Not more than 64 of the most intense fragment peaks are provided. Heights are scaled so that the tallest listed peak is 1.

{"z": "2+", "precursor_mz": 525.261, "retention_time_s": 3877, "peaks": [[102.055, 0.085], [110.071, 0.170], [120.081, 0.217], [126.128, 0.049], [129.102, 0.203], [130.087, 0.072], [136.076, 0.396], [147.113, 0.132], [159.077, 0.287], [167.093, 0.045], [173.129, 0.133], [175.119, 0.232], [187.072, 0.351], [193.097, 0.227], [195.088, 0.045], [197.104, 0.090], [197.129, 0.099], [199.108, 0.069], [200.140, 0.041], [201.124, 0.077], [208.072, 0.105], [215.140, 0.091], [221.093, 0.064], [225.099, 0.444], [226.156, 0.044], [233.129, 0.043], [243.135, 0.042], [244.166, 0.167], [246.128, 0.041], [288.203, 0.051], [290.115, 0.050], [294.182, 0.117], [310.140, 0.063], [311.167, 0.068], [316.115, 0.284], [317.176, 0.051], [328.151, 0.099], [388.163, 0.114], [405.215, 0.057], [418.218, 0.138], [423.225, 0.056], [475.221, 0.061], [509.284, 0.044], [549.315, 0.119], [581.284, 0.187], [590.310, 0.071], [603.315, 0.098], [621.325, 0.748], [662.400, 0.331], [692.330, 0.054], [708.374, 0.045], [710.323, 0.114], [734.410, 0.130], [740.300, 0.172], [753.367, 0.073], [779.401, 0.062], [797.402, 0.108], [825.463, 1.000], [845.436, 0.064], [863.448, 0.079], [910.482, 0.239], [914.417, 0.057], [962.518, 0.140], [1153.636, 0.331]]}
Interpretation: DAEIPTEFK [99%]
Mods: none
Elemental formula: C47H72N10O17
Monoisotopic mass: 1048.5077 Da
Cleavages seen: 6 of 8
Order not shown by the fragments: D1-A2, P5-T6
Peak labels:
147.113	y1
294.182	y2
423.225	y3
621.325	y5
311.167	y5²⁺
734.410	y6
863.448	y7
187.072	b2
316.115	b3
129.102	y1-H2O
130.087	y1-NH3
405.215	y3-H2O
603.315	y5-H2O
845.436	y7-H2O
159.077	a2
310.140	int. PTE-H2O
328.151	int. PTE
475.221	int. PTEF
102.055	imm E
120.081	imm F

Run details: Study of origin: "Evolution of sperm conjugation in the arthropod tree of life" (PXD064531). Conditions of this sample: organism: Cuerna striata; material: spermatostyles (pooled from several males); extract: SDS-PAGE gel slice, in-gel tryptic digest; fraction: gel slice 2. Protease for the digest: trypsin. The experiment used Orbitrap Fusion Lumos as its mass spectrometer.